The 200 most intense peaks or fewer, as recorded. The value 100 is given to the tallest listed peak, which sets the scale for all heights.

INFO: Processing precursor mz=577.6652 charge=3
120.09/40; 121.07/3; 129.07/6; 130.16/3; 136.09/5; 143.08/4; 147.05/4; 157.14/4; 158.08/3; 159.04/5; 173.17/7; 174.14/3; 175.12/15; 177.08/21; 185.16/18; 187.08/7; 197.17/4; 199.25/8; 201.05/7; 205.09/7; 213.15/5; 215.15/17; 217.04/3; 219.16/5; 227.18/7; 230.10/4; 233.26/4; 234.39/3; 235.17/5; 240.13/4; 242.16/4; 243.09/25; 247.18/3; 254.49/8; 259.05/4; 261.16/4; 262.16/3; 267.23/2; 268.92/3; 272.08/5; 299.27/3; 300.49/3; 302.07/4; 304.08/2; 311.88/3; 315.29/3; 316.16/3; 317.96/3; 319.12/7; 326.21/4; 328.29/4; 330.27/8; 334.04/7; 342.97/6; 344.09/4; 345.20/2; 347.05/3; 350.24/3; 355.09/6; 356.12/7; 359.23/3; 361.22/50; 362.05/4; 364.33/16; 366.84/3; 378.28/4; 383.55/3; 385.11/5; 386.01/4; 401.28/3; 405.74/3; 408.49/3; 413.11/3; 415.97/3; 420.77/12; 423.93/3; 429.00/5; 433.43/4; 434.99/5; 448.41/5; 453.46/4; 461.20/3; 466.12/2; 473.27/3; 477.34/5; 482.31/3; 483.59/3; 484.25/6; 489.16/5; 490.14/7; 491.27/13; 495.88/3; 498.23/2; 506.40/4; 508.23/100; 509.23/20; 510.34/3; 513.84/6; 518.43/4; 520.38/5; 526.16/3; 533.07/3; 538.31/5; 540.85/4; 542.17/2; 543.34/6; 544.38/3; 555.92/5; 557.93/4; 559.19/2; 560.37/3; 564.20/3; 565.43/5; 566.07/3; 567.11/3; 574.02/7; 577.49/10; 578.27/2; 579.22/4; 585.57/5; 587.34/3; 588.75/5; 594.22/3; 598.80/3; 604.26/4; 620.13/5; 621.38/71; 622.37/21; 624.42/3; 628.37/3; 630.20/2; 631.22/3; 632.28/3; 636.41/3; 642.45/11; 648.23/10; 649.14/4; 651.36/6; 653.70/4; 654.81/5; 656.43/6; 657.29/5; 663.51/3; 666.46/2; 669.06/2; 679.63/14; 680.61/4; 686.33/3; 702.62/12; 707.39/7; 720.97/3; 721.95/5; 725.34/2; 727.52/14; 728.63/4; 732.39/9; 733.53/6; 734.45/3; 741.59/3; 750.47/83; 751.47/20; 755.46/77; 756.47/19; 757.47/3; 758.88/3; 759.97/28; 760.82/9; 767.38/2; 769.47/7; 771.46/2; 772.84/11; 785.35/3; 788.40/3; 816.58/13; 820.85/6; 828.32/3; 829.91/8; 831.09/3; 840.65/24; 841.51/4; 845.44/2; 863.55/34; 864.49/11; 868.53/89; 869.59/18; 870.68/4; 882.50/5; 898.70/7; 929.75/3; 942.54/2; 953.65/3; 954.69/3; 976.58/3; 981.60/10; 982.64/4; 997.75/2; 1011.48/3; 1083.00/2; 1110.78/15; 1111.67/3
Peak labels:
175.12	y1
361.22	y3
508.23	y4
621.38	y5
750.47	y6
863.55	y7
976.58	y8
702.62	y12²⁺
759.97	y13²⁺
816.58	y14²⁺
213.15	b2
328.29	b3
642.45	b6
755.46	b7
868.53	b8
981.60	b9
1110.78	b10
732.39	y6-H2O
185.16	a2
491.27	y4-NH3 or b9²⁺
120.09	immonium F
362.05	y3 iso1
509.23	y4 iso1
622.37	y5 iso1
751.47	y6 iso1
756.47	b7 iso1
864.49	y7 iso1
869.59	b8 iso1
982.64	b9 iso1
1111.67	b10 iso1
Proposed sequence: VIDRTGLILEIFGER
P(correct): 0.99
Modifications: none | Molecular formula: C78H131N21O23 | Calculated mass: 1729.9727 Da | Precursor mass error: +0.6 ppm | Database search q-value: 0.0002 | Precursor neutral mass: 1729.974 Da

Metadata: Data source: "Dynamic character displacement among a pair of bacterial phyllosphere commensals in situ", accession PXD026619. The study covers Rhizobium sp. Leaf68 and Sphingomonas sp. Leaf257. Peptides were generated by digestion with trypsin. Measured on Orbitrap Fusion (HCD). Fragment masses are of low resolution, good to about 0.5 m/z.